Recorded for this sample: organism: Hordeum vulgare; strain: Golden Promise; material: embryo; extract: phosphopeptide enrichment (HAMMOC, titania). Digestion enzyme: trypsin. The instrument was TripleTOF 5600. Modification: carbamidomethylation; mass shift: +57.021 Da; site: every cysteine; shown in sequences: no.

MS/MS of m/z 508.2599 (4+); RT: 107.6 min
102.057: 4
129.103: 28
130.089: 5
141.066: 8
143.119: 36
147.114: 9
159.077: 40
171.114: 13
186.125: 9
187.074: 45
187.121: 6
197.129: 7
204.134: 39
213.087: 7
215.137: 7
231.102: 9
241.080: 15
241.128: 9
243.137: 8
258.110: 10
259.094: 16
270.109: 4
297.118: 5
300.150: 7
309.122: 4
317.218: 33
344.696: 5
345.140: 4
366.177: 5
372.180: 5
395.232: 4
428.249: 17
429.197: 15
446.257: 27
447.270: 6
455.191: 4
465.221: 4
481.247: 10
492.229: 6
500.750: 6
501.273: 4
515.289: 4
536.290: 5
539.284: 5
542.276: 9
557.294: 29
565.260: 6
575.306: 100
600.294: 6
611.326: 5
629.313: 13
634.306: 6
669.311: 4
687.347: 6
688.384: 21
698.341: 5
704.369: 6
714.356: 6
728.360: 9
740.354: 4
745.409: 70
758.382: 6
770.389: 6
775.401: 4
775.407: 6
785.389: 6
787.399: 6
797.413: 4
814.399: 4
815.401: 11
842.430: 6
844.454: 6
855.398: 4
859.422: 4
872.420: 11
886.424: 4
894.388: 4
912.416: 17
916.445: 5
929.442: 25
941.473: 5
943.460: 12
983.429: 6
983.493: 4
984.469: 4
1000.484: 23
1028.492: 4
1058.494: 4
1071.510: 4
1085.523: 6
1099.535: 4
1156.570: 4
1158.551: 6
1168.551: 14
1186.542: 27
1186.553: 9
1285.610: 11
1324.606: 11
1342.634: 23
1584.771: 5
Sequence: DAASKREEGQGGVGLEEIGK
Match confidence: 99%
Mods: none
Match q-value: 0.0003
Neutral mass: 2029.010 Da
Stretches of unproven order: D1-A2, K5-E7, E8-G11
Fragment annotation: 575.306 -> y5; 745.409 -> y7; 187.074 -> b2; 159.077 -> a2; 204.134 -> y2; 143.119 -> internal-GL-CO; 317.218 -> y3; 557.294 -> y5-H2O; 129.103 -> y1-H2O; 1186.542 -> b12; 446.257 -> y4; 1342.634 -> b14; 688.384 -> y6; 428.249 -> y4-H2O; 259.094 -> internal-EE; 429.197 -> internal-GLEE; 241.080 -> internal-EE-H2O; 1168.551 -> b12-H2O; 171.114 -> internal-GL; 1324.606 -> b14-H2O; 1285.610 -> b13; 258.110 -> b3; 147.114 -> y1; 728.360 -> b15 2+; 186.125 -> y2-H2O; 758.382 -> b7; 770.389 -> y15-H2O 2+; 1158.551 -> a12; 565.260 -> b11 2+; 634.306 -> b13-H2O 2+; 611.326 -> b6-H2O; 130.089 -> y1-NH3; 344.696 -> y6 2+; 1584.771 -> b16; 740.354 -> b7-H2O; 345.140 -> b4